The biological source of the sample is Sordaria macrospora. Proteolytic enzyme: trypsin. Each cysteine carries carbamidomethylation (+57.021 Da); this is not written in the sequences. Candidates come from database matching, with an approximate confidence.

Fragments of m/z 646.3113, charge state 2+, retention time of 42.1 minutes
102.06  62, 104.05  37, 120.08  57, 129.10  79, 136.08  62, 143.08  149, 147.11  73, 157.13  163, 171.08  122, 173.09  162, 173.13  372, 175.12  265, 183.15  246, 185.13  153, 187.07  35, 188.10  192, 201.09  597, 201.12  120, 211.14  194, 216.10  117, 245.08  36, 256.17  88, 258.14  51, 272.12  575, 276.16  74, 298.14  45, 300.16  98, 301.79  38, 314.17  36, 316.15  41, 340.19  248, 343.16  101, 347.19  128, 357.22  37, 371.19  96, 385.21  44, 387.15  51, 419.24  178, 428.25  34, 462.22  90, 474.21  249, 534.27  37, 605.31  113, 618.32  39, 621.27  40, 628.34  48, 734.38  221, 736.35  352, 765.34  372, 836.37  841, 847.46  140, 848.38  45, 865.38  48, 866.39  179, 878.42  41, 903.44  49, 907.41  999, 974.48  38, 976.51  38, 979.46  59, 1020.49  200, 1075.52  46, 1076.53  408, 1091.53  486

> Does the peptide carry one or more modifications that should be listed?
None to report.

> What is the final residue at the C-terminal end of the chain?
Residue: arginine (R).

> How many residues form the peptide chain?
It has 12 residues.

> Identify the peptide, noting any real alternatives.
- AEALAACADMIR (secure)

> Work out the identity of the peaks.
{"175.12": "y1", "419.24": "y3", "534.27": "y4", "605.31": "y5", "765.34": "y6", "836.37": "y7", "907.41": "y8", "1020.49": "y9", "1091.53": "y10", "201.09": "b2", "272.12": "b3", "385.21": "b4", "173.09": "a2", "357.22": "a4", "143.08": "internal AA", "157.13": "internal AL-CO", "185.13": "internal AL", "187.07": "internal AD", "256.17": "internal ALA", "314.17": "internal EAL", "102.06": "E immonium", "104.05": "M immonium"}